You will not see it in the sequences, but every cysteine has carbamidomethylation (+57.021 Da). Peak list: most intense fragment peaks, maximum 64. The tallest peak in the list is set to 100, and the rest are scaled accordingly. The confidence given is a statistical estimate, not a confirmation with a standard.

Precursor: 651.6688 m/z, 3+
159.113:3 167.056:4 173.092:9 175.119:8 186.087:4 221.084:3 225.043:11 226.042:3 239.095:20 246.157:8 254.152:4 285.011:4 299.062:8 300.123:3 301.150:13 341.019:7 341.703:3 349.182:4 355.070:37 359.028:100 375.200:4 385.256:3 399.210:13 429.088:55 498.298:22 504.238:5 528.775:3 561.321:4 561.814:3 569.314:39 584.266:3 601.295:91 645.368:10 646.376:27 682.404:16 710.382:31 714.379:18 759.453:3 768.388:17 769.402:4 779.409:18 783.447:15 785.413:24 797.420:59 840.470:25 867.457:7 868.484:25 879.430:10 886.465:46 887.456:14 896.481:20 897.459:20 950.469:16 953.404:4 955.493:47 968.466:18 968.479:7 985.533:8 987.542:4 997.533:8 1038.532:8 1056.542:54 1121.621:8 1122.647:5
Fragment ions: 173.092 [a2+] | 175.119 [y1+] | 246.157 [y2+] | 301.150 [y5++] | 349.182 [y6-NH3++] | 375.200 [y3+] | 504.238 [y4+] | 584.266 [y5-NH3+] | 601.295 [y5+] | 714.379 [y6+] | 768.388 [y7-NH3+] | 785.413 [y7+] | 879.430 [b8-H2O+] | 886.465 [y8+] | 950.469 [b9-H2O+] | 968.466 [b9+] | 985.533 [y9+]
Sequence: EAPKIENDAVTALPEEAR
Estimated probability: 0.99
PTMs: none; Elemental formula: C83H137N23O31; Calculated monoisotopic mass: 1951.9851 Da; Matched intensity: 28%; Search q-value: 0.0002; Neutral mass: 1951.985 Da; Residues whose order the peaks leave open: E1-A9

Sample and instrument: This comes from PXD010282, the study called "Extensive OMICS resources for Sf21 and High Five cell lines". Species in the dataset: Spodoptera frugiperda and Trichoplusia ni. Proteolysis: trypsin. Multiply charged fragments may be listed at their singly charged m/z, since the data were charge-deconvoluted.